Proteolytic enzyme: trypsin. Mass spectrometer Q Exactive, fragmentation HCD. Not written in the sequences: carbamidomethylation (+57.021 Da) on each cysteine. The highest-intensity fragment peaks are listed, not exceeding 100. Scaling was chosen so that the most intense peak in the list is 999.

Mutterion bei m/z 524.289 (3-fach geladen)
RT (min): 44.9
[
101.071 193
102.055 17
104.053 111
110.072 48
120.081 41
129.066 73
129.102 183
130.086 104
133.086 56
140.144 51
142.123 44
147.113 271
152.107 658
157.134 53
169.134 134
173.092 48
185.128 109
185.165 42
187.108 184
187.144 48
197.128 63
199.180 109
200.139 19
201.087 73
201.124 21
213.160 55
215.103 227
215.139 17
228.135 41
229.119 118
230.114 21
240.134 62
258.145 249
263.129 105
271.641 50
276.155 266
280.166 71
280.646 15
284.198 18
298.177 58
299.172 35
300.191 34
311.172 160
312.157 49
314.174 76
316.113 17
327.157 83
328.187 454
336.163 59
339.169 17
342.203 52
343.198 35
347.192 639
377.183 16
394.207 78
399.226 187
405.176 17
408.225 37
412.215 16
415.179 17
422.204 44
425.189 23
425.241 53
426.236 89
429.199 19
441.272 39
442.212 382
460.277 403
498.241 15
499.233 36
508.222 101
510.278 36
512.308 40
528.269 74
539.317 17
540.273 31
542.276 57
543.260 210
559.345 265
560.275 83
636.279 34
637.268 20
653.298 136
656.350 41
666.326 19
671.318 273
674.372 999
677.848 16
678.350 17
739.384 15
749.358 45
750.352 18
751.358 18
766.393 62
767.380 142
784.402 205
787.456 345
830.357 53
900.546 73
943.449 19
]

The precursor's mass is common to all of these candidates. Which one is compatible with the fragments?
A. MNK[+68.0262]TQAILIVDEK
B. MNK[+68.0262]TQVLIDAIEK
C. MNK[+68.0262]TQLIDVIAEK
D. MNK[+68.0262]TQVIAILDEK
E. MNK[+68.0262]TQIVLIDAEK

Candidate C. Matches (b and y ions) = 7 for A, 8 for B, 13 for C, 7 for D and 10 for E.

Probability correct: 0.99
What each peak is:
mz,ion
101.071,Q immonium
102.055,E immonium
104.053,M immonium
129.102,y1-H2O
130.086,y1-NH3
147.113,y1
157.134,int IA-CO
173.092,int AE-CO
185.128,int IA
185.165,int VI-CO
187.108,int DV-CO
201.087,int AE
201.124,int ID-CO
213.160,int VI
215.103,int DV
229.119,int ID
230.114,int TQ
258.145,y2-H2O
263.129,b4-H2O^2
276.155,y2
280.166,int K[+68.0262]T-H2O
284.198,int VIA
298.177,int K[+68.0262]T
311.172,int NK[+68.0262]
327.157,b5-H2O^2
328.187,int IDV
336.163,b5^2
342.203,int LID
343.198,int TQL
347.192,y3
399.226,int DVIA
408.225,int K[+68.0262]TQ-H2O
425.189,b3-NH3
426.236,int K[+68.0262]TQ
441.272,int LIDV
442.212,b3
460.277,y4
539.317,int K[+68.0262]TQL
543.260,b4
559.345,y5
671.318,b5
674.372,y6
766.393,b6-H2O
767.380,b6-NH3
784.402,b6
787.456,y7
900.546,y8